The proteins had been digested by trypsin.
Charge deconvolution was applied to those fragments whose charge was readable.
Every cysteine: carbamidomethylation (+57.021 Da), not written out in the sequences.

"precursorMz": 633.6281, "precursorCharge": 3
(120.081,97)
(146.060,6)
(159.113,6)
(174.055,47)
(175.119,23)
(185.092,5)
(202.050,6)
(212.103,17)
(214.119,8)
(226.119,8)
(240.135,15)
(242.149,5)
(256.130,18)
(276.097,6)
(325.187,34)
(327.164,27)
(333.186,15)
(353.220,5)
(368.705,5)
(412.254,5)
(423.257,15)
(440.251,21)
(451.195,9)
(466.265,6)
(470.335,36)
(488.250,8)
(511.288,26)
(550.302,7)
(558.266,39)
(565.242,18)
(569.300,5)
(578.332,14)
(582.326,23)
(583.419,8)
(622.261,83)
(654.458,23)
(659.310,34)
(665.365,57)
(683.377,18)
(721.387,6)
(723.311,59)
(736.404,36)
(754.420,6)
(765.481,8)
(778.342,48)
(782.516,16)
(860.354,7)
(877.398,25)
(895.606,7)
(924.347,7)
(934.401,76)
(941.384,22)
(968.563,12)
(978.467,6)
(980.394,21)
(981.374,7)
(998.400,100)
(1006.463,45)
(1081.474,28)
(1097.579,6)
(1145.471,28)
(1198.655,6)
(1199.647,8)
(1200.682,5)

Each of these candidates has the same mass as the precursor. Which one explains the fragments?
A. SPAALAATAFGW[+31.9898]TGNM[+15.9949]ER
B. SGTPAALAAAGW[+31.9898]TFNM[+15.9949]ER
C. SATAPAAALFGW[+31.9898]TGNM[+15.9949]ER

A; SPAALAATAFGW[+31.9898]TGNM[+15.9949]ER. Ion types: b and y; matched: 16 for A, 3 for B and 9 for C.

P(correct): 0.90
What each peak is: F immonium (120.081) | y(1) (175.119) | b(2) (185.092) | internal-PAA (240.135) | b(3) (256.130) | internal-GW[+31.9898] (276.097) | b(4) (327.164) | internal-PAAL (353.220) | a(5) (412.254) | b(5) (440.251) | y(3) (451.195) | b(6) (511.288) | y(5)-CH4SO (558.266) | y(4) (565.242) | b(7) (582.326) | y(5) (622.261) | y(6)-CH4SO (659.310) | b(8)-H2O (665.365) | b(8) (683.377) | y(6) (723.311) | b(9)-H2O (736.404) | b(9) (754.420) | y(14)-NH3 2+ (778.342) | y(7)-NH3 (924.347) | y(8)-CH4SO (934.401) | y(7) (941.384) | y(8)-H2O (980.394) | y(8)-NH3 (981.374) | y(8) (998.400) | y(9)-CH4SO (1081.474) | y(9) (1145.471)